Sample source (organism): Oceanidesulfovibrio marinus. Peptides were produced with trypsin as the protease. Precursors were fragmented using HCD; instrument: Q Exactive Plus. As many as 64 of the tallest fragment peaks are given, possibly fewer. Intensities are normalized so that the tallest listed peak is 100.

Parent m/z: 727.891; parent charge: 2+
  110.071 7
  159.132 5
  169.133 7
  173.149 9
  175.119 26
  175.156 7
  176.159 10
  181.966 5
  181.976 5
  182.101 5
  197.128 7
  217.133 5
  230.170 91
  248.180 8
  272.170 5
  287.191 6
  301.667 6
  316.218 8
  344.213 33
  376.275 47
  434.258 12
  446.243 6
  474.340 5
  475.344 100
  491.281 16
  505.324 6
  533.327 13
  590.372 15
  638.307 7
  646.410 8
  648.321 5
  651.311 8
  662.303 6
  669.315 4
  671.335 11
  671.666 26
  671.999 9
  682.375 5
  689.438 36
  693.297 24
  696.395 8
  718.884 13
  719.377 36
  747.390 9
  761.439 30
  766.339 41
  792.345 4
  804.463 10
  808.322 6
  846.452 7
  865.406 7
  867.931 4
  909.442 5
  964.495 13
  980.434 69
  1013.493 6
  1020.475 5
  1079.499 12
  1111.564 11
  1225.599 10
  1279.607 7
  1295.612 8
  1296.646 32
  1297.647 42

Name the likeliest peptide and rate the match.
1) [+229.1629]-NFC[+57.0215]DVDVK[+229.1629] 0.99

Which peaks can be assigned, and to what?
cleaved tag 230.170
a1 316.218
b1 344.213
y1 376.275
y2 475.344
b2 491.281
y3 590.372
b3 651.311
y4 689.438
p-H2O++ 718.884
p-NH3++ 719.377
b4 766.339
y5 804.463
b5 865.406
y6 964.495
b6 980.434
b7 1079.499
y7 1111.564

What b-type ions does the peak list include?
b1, b2, b3, b4, b5, b6 and b7.

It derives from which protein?
Phosphoesterase (DQK91_03135, A0A6P1ZMM7), residues 174 to 181.

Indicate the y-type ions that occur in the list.
y1, y2, y3, y4, y5, y6 and y7.